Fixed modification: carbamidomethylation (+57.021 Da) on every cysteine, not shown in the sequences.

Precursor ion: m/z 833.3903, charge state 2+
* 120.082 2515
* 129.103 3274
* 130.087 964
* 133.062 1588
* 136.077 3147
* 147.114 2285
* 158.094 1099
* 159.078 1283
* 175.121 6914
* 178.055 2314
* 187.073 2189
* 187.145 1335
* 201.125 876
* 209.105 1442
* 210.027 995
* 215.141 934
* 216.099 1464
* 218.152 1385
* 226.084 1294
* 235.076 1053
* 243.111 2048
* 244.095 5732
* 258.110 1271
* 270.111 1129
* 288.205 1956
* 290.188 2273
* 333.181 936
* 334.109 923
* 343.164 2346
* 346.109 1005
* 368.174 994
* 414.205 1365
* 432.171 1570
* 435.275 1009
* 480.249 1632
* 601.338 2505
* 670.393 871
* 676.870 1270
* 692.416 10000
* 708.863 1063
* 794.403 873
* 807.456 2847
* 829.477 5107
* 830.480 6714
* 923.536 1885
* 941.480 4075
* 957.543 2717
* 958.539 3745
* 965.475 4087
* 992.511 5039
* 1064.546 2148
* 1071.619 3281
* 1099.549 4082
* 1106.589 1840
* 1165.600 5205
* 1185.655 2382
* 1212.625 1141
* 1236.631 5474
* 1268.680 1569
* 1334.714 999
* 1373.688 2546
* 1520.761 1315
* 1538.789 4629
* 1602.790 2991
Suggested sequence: GEM(ox)M(ox)DLQHGSLFLR (confidence 0.99)
Molecular formula: C70H112N20O23S2
Monoisotopic mass: 1664.7651 Da
Precursor mass error: +0.6 ppm
Share of listed intensity explained: 26%
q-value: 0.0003
Species: Homo sapiens
Neutral mass: 1664.766 Da
Explained peaks:
y1+ +R: 175.12
y2+ +L: 288.21
y3+ +F: 435.28
y6+ +GSL: 692.42
y7+ +H: 829.48
y8+ +Q: 957.54
y10+ +DL: 1185.66
b2+ +GE: 187.07
b3+ +M(ox): 334.11
y1-NH3+: 158.09
y11-CH4SO+: 1268.68
b3-CH4SO+: 270.11
a2+: 159.08
imm(F): 120.08

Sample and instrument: The sample comes from Homo sapiens. Proteolysis was carried out with trypsin. Measurements were performed with Q Exactive as the instrument. Where isotope peaks gave a fragment's charge, it was converted to its singly charged m/z.